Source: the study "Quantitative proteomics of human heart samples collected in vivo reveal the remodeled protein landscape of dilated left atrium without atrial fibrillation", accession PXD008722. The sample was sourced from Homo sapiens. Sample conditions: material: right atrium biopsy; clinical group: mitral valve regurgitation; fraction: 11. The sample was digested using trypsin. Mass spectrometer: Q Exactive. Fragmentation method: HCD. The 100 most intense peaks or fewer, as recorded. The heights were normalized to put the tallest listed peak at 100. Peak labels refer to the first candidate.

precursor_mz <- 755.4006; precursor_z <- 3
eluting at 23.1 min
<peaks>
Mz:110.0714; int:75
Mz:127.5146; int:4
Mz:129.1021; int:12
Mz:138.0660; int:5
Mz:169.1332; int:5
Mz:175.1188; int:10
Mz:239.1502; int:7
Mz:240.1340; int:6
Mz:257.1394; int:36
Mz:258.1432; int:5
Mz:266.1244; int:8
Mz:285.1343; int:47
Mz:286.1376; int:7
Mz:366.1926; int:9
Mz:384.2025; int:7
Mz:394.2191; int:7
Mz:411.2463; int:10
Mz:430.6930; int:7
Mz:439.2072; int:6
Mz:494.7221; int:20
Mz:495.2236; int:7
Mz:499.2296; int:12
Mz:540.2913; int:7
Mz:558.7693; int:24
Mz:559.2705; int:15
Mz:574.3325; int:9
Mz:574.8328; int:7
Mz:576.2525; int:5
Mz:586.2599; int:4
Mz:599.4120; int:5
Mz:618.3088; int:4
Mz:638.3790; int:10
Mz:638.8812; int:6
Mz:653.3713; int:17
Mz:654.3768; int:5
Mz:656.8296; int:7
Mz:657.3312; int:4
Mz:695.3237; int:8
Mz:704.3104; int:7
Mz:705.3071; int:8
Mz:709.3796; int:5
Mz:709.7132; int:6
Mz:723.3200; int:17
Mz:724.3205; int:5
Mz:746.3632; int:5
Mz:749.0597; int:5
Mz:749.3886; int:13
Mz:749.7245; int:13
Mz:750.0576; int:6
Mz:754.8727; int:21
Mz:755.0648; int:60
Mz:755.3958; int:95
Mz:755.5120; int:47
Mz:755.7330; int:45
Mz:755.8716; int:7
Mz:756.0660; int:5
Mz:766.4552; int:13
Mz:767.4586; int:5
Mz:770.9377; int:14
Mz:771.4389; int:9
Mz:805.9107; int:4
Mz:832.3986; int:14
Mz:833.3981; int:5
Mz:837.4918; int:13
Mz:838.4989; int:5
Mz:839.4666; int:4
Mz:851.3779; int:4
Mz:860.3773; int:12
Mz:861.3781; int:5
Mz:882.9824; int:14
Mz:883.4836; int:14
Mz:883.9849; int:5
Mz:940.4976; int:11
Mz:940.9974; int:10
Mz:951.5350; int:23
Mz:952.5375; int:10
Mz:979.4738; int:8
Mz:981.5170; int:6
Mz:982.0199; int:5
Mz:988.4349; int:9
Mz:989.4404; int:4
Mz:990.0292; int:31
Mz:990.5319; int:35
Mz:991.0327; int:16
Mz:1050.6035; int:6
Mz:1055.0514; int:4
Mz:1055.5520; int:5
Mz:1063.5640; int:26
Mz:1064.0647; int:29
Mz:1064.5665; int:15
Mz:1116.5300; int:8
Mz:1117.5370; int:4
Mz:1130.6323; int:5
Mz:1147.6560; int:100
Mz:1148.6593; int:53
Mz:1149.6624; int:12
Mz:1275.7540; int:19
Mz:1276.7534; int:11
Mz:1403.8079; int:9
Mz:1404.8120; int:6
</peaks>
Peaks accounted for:
- y1, 175.1188
- y3, 411.2463
- y4, 540.2913
- y5, 653.3713
- y6, 766.4552
- y7, 837.4918
- y8, 951.5350
- y9, 1050.6035
- y10, 1147.6560
- y10^2+, 574.3325
- y11, 1275.7540
- y11^2+, 638.3790
- y12, 1403.8079
- y13^2+, 770.9377
- y14^2+, 839.4666
- y15^2+, 882.9824
- y16^2+, 940.4976
- y17^2+, 990.0292
- y18^2+, 1063.5640
- y18^3+, 709.3796
- b2, 285.1343
- b3, 384.2025
- b4, 499.2296
- b5, 586.2599
- b6, 723.3200
- b7, 860.3773
- b7^2+, 430.6930
- b8, 988.4349
- b8^2+, 494.7221
- b9, 1116.5300
- b9^2+, 558.7693
- b11^2+, 656.8296
- b14^2+, 805.9107
- y3-NH3, 394.2191
- y10-NH3, 1130.6323
- y17-NH3^2+, 981.5170
- y18-NH3^2+, 1055.0514
- b3-H2O, 366.1926
- b6-H2O, 705.3071
- a2, 257.1394
- a6, 695.3237
- precursor-H2O^3+, 749.0597
- precursor-NH3^3+, 749.3886
- precursor^3+, 755.0648
- int(HQ), 266.1244
- Imm-H, 110.0714
- a2 13C, 258.1432
- b2 13C, 286.1376
- b8^2+ 13C, 495.2236
- b9^2+ 13C, 559.2705
- y10^2+ 13C, 574.8328
- y11^2+ 13C, 638.8812
- y5 13C, 654.3768
- b11^2+ 13C, 657.3312
- y18^3+ 13C, 709.7132
- b6 13C, 724.3205
- precursor-NH3^3+ 13C, 749.7245
- precursor-NH3^3+ 13C2, 750.0576
- precursor^3+ 13C, 755.3958
- precursor^3+ 13C2, 755.7330
- precursor^3+ 13C3, 756.0660
- y6 13C, 767.4586
- y13^2+ 13C, 771.4389
- y7 13C, 838.4989
- b7 13C, 861.3781
- y15^2+ 13C, 883.4836
- y15^2+ 13C2, 883.9849
- y16^2+ 13C, 940.9974
- y8 13C, 952.5375
- y17-NH3^2+ 13C, 982.0199
- b8 13C, 989.4404
- y17^2+ 13C, 990.5319
- y17^2+ 13C2, 991.0327
- y18-NH3^2+ 13C, 1055.5520
- y18^2+ 13C, 1064.0647
- y18^2+ 13C2, 1064.5665
- b9 13C, 1117.5370
- y10 13C, 1148.6593
- y10 13C2, 1149.6624
- y11 13C, 1276.7534
- y12 13C, 1404.8120
Suggested sequence: HFVDSHHQKPVNAIIEHVR selected as M+1
Reliability: 90%
Alternatives: none
PTMs: none | Molecular formula: C101H155N33O27 | Calculated monoisotopic mass: 2262.1770 Da | Explained intensity: 88% | Backbone bonds with an ion: 17 of 18 | Order not fixed by the main ion series: H17-V18